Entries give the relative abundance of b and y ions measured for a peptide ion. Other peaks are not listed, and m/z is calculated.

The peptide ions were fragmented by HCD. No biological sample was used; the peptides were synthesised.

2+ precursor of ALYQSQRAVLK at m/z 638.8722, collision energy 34
1092.616 100 y9
147.113 98 y1
801.494 80 y7
929.553 79 y8
1017.548 75 b9
260.197 57 y2
546.812 57 y9^2
185.128 47 b2
1130.632 38 b10
918.479 32 b8
459.743 23 b8^2
424.225 19 b7^2

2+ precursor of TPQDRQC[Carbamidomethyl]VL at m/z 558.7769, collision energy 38
918.446 100 y7
790.388 56 y6
1015.499 31 y8
132.102 28 y1
508.253 25 y8^2
886.384 21 b7
675.361 21 y5
443.695 16 b7^2
199.108 10 b2

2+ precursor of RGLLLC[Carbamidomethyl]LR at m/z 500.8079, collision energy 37
844.507 100 y7
175.119 93 y1
553.382 88 b5
713.413 61 b6
440.298 42 b4
674.402 33 y5
561.318 30 y4
787.486 27 y6
826.497 18 b7
448.234 13 y3
288.203 12 y2
327.214 8 b3
277.195 5 b5^2
214.130 5 b2
357.210 1 b6^2

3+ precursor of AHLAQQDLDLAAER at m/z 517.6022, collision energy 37
446.236 100 y4
674.347 96 y6
559.320 87 y5
322.187 77 b3
209.103 65 b2
393.224 48 b4
175.119 48 y1
375.199 47 y3
764.369 41 b7
521.283 40 b5
787.431 21 y7
992.480 16 b9
261.145 14 b5^2
649.342 12 b6
902.458 11 y8
304.162 9 y2
382.688 4 b7^2
325.174 4 b6^2
877.453 2 b8
1030.516 1 y9
280.164 1 y5^2
1105.564 1 b10

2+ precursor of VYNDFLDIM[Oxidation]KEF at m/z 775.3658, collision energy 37
423.224 100 y3
263.139 96 b2
570.259 48 y4
492.209 32 b4
166.086 29 y1
1058.523 20 y8
683.343 20 y5
798.370 20 y6
911.454 12 y7
1287.593 7 y10
295.129 7 y2
639.277 5 b5
1173.550 4 y9
867.388 4 b7
980.472 2 b8
1450.656 2 y11

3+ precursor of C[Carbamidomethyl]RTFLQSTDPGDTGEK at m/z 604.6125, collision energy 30
703.326 100 y7
678.339 51 b5
352.167 37 y7^2
565.255 36 b4
806.398 25 b6
818.353 19 y8
1006.432 17 y10
403.703 12 b6^2
434.225 12 y4
606.273 11 y6
1109.504 8 b9
919.400 8 y9
339.673 6 b5^2
893.430 6 b7
409.680 5 y8^2
147.113 5 y1
549.251 4 y5
447.219 4 b7^2
333.177 3 y3
418.187 3 b3
283.131 3 b4^2
994.477 3 b8
317.139 1 b2
555.256 1 b9^2
159.073 1 b2^2

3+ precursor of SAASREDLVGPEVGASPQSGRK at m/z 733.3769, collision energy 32
887.469 100 y9
929.469 86 b9
986.490 75 b10
672.379 60 y6
830.400 46 b8
759.411 39 y7
606.820 32 y12^2
1212.585 31 b12
336.693 27 y6^2
635.331 24 y13^2
717.316 20 b7
444.238 16 y9^2
493.773 16 y10^2
380.209 14 y7^2
1269.655 10 y13
1115.580 9 y11
447.267 9 y4
159.076 6 b2
684.841 6 b14^2
575.326 5 y5
542.275 5 b11^2
415.728 5 y8^2
1311.654 4 b13
656.331 3 b13^2
360.235 3 y3
1526.745 3 b16
1368.675 3 b14
359.162 3 b7^2
1439.713 3 b15
558.294 2 y11^2
473.247 2 b5
465.238 2 b9^2
1020.527 2 y20^2
230.114 2 b3
812.402 1 b17^2
147.113 1 y1
602.289 1 b6
985.008 1 y19^2
1026.509 1 b21^2
763.876 1 b16^2
720.360 1 b15^2
948.458 1 b20^2
317.146 1 b4

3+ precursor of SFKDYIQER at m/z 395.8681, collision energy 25
432.220 100 y3
641.293 59 b5
304.162 21 y2
476.248 19 y7^2
175.119 12 y1
823.394 11 y6
478.230 10 b4
545.304 8 y4
549.783 7 y8^2
754.377 5 b6
708.367 3 y5
216.614 3 y3^2
235.108 3 b2
354.687 2 y5^2
273.156 2 y4^2
363.203 2 b3
321.150 1 b5^2

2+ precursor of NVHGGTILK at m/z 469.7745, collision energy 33
363.219 100 y7^2
588.372 70 y6
725.430 61 y7
147.113 59 y1
260.197 41 y2
679.352 27 b7
566.268 26 b6
351.178 21 b3
412.753 15 y8^2
792.436 12 b8
531.350 11 y5

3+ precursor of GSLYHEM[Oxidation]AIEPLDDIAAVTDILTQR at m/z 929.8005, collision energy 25
846.468 100 y7
1087.611 80 y10
1016.573 68 y9
1147.509 65 b10
945.536 60 y8
886.414 54 b16^2
404.225 52 y3
921.933 52 b17^2
745.420 44 y6
850.895 40 b15^2
794.353 36 b14^2
1018.466 28 b9
971.467 27 b18^2
517.309 25 y4
820.946 17 y15^2
630.393 15 y5
175.119 9 y1
303.178 9 y2
1021.991 9 b19^2
905.382 7 b8
1587.700 7 b14
622.784 7 b11^2
1430.749 6 y13
1192.588 6 b22^2
1079.504 6 b20^2
1315.722 6 y12
679.326 5 b12^2
1136.046 5 b21^2
1200.695 5 y11
1357.646 4 b12
736.840 4 b13^2
885.468 4 y16^2
574.258 3 b10^2

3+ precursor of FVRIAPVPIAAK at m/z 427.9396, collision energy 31
499.324 100 y5
587.366 98 b5
342.713 66 b6^2
289.187 42 y3
250.166 35 y5^2
783.488 20 b7
402.271 17 y4
294.187 14 b5^2
218.150 12 y2
147.113 12 y1
403.245 7 b3
516.329 7 b4
695.445 5 y7
598.392 4 y6
684.419 3 b6
518.337 2 y10^2
567.872 2 y11^2
202.126 1 b3^2
348.226 1 y7^2
247.144 1 b2
258.668 1 b4^2
392.247 1 b7^2

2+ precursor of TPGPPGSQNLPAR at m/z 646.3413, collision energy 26
547.291 100 y11^2
518.780 94 y10^2
595.817 64 y12^2
939.501 52 y9
1093.575 22 y11
343.209 21 y3
199.108 17 b2
175.119 14 y1
256.129 9 b3
470.254 9 y9^2
353.182 8 b4
949.474 7 b10
594.288 7 b7
1036.553 5 y10
570.336 5 y5
456.293 3 y4